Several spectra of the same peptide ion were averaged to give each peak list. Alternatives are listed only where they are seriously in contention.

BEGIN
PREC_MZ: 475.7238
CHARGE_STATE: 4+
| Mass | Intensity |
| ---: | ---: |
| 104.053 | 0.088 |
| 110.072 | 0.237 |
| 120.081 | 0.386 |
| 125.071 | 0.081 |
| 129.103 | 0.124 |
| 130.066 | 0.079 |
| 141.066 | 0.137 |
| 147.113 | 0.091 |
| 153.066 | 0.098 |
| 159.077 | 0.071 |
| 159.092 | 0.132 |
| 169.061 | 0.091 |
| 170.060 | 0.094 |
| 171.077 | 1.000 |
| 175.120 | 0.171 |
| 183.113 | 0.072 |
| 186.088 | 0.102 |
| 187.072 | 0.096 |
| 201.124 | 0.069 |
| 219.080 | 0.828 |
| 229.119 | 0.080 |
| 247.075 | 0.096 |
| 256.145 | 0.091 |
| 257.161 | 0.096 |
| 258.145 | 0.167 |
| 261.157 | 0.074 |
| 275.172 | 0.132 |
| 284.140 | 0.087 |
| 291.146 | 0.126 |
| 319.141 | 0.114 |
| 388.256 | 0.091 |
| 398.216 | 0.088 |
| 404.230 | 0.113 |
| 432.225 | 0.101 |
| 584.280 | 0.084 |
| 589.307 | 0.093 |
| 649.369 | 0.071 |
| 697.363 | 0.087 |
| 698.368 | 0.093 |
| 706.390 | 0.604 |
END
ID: AN(+0.98)PWQQFAETHNKGDR
Certainty: 0.75
Other contenders: ANPWQQFAETHN(+0.98)KGDR [0.10]
Too few site-determining ions to place the modification firmly.
Source protein: Small ribosomal subunit protein bS1 (rpsA, P0AG67)
Residues: 351-366
Protein's organism: Escherichia coli
Fragment annotation (top candidate):
175.120,y1
159.092,y4^3+
589.307,y5
187.072,b2
169.061,b2-H2O
159.077,a2
110.072,immonium H
120.081,immonium F

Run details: The specimen is from Escherichia coli. Precursor fragmentation: HCD.